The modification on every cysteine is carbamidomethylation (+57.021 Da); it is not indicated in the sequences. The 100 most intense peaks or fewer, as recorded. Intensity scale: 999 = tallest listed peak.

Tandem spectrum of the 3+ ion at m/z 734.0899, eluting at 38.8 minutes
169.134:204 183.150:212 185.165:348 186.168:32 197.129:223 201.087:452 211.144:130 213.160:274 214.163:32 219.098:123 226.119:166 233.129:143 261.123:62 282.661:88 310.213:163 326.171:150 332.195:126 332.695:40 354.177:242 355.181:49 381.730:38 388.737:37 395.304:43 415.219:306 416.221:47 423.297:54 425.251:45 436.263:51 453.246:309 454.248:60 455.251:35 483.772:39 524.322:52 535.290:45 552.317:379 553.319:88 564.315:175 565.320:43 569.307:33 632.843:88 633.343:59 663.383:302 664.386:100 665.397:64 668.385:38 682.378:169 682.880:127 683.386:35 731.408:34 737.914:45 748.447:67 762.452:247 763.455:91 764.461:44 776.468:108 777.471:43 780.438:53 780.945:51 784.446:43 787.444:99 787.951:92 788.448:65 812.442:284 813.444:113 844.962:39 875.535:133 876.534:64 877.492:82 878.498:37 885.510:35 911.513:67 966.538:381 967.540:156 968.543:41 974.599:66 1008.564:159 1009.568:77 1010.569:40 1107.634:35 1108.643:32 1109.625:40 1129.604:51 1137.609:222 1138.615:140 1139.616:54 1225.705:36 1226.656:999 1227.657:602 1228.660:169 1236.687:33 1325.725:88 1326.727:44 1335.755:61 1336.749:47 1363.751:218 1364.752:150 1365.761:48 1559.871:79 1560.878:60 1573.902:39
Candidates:
#1 VLPIPQQVVPYPQRAVPVQ(+0.98)A [confident]
Theoretical neutral mass: 2199.2416 Da; Mass error: +2.9 ppm
What each peak is: 1226.656 [y11] | 1227.657 [y11 M+1] | 201.087 [y2-H2O] | 966.538 [y9] | 552.317 [internal PQQVV] | 185.165 [a2] | 453.246 [internal PQQV] | 415.219 [y4] | 663.383 [internal PIPQQV] | 213.160 [b2] | 354.177 [internal PQQ] | 564.315 [internal PIPQQ] | 1228.660 [y11 M+2] | 310.213 [b3] | 967.540 [y9 M+1] | 326.171 [internal PVQ(+0.98)] | 875.535 [b8] | 219.098 [y2] | 776.468 [b7] | 664.386 [internal PIPQQV M+1] | 553.319 [internal PQQVV M+1] | 1325.725 [y12] | 974.599 [b9] | 876.534 [b8 M+1] | 454.248 [internal PQQV M+1] | 423.297 [b4] | 1129.604 [y10] | 355.181 [internal PQQ M+1] | 416.221 [y4 M+1] | 1326.727 [y12 M+1] | 777.471 [b7 M+1] | 565.320 [internal PIPQQ M+1] | 395.304 [a4] | 968.543 [y9 M+2] | 483.772 [y9^2] | 455.251 [internal PQQV M+2] | 214.163 [b2 M+1] | 186.168 [a2 M+1]

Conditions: This one is from Homo sapiens. Sample conditions: material: breast milk. Fragmentation: HCD.